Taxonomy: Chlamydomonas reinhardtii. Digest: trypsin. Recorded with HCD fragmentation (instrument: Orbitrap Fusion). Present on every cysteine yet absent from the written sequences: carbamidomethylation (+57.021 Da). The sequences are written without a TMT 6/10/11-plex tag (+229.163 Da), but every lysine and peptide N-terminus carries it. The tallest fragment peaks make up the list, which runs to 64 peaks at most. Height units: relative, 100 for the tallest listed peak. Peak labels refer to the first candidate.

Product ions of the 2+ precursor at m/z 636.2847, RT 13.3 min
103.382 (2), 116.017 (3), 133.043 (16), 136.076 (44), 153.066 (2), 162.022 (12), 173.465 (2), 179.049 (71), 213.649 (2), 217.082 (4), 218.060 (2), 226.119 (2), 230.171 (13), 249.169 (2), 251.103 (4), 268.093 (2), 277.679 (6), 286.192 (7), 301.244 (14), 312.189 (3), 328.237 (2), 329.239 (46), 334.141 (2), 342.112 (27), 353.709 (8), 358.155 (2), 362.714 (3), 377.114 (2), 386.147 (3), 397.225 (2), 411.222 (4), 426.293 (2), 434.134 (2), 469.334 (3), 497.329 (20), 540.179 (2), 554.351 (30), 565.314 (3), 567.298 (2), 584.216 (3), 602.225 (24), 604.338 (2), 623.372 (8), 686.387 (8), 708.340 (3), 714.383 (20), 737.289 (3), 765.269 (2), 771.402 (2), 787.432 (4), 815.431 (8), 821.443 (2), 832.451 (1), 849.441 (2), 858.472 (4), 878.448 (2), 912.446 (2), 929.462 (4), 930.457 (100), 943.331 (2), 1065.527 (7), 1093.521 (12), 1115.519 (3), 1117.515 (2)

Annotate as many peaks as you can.
133.043: Imm-C(cam)
136.076: Imm-Y
179.049: y1
217.082: internal-TD
218.060: internal-GC
226.119: internal-PAG
230.171: tag ion
301.244: a1
329.239: b1
342.112: y2
377.114: internal-CTD
386.147: internal-PAGC
426.293: b2
434.134: internal-GCTD
469.334: a3
497.329: b3
540.179: y4-H2O
554.351: b4
602.225: internal-PAGCTD
686.387: a5
714.383: b5
787.432: a6
815.431: b6
912.446: b7-H2O
930.457: b7
943.331: y8
1065.527: a8
1093.521: b8

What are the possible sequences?
1. VPAGCTDYC (prob. 99%)

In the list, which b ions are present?
b1, b2, b3, b4, b5, b6, b7 and b8.

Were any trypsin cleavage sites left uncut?
No, none.

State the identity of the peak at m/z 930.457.
m/z 930.457 represents b7, namely the first 7 residues (VPAGCTD), charge 1+.

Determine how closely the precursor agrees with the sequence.
The m/z should be 636.2835 in theory, so the error is +1.8 ppm.